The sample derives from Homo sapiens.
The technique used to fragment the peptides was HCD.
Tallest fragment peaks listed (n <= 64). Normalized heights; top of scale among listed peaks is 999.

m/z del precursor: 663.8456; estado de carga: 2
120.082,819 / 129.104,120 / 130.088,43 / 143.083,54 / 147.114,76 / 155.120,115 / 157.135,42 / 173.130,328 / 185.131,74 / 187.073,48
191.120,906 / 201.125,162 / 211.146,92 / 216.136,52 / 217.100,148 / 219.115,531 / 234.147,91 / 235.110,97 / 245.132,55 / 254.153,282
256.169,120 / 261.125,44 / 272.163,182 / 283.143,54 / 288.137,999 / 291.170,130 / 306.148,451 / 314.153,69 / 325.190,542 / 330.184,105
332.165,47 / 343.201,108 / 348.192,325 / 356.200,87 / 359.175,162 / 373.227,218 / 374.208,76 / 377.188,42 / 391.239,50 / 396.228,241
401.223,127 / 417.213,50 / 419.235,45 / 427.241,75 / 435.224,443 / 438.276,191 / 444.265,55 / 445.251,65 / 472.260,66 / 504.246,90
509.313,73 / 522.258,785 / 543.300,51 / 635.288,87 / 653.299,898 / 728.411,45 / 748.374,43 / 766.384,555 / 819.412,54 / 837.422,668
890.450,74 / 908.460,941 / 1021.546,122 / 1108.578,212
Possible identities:
  AFSIAALMSSGGSK (prob. 99%)
Molecular formula: C57H95N15O19S | Monoisotopic mass: 1325.6649 Da | Error: +8.8 ppm | Bond coverage: 12 of 13 | Protein: T-box transcription factor TBX20 (TBX20, Q9UMR3) | Location: 17-30 | Precursor neutral mass: 1325.677 Da | Order taken from the database: A1-F2
Interpreted peaks: immonium F = 120.08 | y1-H2O = 129.10 | y1-NH3 = 130.09 | int AA = 143.08 | y1 = 147.11 | int IA-CO = 157.14 | int SI-CO = 173.13 | int IA = 185.13 | a2 = 191.12 | int SI = 201.13 | y2-H2O = 216.14 | int FS-H2O = 217.10 | b2 = 219.12 | y2 = 234.15 | int FS = 235.11 | int SIA-H2O = 254.15 | int IAA = 256.17 | int SIA = 272.16 | b3-H2O = 288.14 | y3 = 291.17 | b3 = 306.15 | y4-H2O = 330.18 | int LMS = 332.17 | int SIAA = 343.20 | y4 = 348.19 | a4 = 391.24 | b4-H2O = 401.22 | y5-H2O = 417.21 | b4 = 419.24 | y5 = 435.22 | b5-H2O = 472.26 | y6-H2O = 504.25 | y6 = 522.26 | b6-H2O = 543.30 | y7-H2O = 635.29 | y7 = 653.30 | y8-H2O = 748.37 | y8 = 766.38 | y9-H2O = 819.41 | y9 = 837.42 | y10-H2O = 890.45 | y10 = 908.46 | y11 = 1021.55 | y12 = 1108.58